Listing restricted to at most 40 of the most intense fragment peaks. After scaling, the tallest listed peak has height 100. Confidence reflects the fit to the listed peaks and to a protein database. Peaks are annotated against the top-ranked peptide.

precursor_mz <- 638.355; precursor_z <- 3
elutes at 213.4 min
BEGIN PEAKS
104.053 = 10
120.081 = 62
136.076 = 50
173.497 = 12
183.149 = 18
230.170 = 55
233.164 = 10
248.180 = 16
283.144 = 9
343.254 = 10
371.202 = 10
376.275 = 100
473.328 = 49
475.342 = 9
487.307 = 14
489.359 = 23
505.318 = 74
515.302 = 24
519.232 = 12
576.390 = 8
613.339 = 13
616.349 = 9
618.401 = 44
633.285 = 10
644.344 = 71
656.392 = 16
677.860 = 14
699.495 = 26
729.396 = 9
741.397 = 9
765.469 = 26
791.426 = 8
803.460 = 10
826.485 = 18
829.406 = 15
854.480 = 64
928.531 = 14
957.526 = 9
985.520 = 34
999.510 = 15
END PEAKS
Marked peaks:
mz,ion
376.275,y1
505.318,y2
618.401,y3
765.469,y4
928.531,y5
515.302,b2
644.344,b3
741.397,b4
371.202,b4++
854.480,b5
985.520,b6
487.307,a2
616.349,a3
826.485,a5
957.526,a6
104.053,imm(M)
120.081,imm(F)
136.076,imm(Y)
230.170,whole tag
First choice: [TMT6plex]-GK[Succinyl]EPLMYFIEK[TMT6plex]
P(correct): 90%
Close rivals: none found
Modifications: a TMT 6/10/11-plex tag on the N-terminus, succinylation on K2 and a TMT 6/10/11-plex tag on K11 | Formula: C84[13C]8H143N15[15N]2O24S | Calculated mass: 1912.0422 Da | Matched intensity: 69% | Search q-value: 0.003 | Residues whose order the peaks leave open: G1-K2

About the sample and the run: Source organism: Sus scrofa domesticus. Conditions of this sample: strain: Large White; material: myocardial tissue. Enzyme: trypsin. The instrument was Orbitrap Fusion, and the fragmentation method was HCD.